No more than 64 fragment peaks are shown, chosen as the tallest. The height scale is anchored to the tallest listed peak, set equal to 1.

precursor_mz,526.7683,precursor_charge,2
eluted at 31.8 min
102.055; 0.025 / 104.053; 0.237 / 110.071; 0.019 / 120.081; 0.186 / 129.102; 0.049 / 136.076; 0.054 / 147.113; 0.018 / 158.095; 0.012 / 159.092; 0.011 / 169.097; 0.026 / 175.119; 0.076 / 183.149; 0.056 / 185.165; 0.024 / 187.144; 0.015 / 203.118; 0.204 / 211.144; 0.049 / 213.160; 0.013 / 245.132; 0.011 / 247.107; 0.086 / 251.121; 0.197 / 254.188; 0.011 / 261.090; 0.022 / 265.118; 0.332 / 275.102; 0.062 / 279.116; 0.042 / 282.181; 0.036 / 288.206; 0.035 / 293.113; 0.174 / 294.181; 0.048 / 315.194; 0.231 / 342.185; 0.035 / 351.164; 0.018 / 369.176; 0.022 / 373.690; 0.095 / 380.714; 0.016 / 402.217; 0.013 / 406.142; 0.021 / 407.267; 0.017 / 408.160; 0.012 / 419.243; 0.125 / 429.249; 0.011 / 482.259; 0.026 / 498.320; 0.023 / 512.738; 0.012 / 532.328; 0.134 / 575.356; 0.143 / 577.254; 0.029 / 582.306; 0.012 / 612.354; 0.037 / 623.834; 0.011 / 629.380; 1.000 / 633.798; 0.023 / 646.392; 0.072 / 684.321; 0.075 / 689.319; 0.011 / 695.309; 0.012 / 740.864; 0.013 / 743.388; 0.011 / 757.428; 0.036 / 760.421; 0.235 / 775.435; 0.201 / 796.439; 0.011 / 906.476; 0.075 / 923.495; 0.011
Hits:
#1 EYMPLMIR - almost certain
Mods: none
Calculated mass: 1051.5195 Da
Matched intensity: 60%
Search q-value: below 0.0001
Protein match: O-antigen ligase-related domain-containing protein (Amuc_0168, B2ULW8)
Residues: 492-499
Protein's organism: Akkermansia muciniphila
Measured neutral mass: 1051.522 Da
Residues the ladder does not order: E1-Y2
Interpreted peaks:
102.055	a1
104.053	immonium M
136.076	immonium Y
158.095	y1-NH3
175.119	y1
183.149	int. PL-CO
211.144	int. PL
245.132	int. LM
265.118	a2
275.102	b2-H2O
288.206	y2
293.113	b2
315.194	y5 2+
342.185	int. MPL
380.714	y6 2+
402.217	y3-NH3
406.142	b3-H2O
419.243	y3
532.328	y4
612.354	y5-NH3
629.380	y5
743.388	y6-NH3
760.421	y6

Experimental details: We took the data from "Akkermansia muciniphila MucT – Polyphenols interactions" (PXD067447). The sample was taken from Akkermansia muciniphila ATCC BAA-835. Proteins were proteolysed with trypsin. Precursors were fragmented using HCD; instrument: Orbitrap Exploris 480.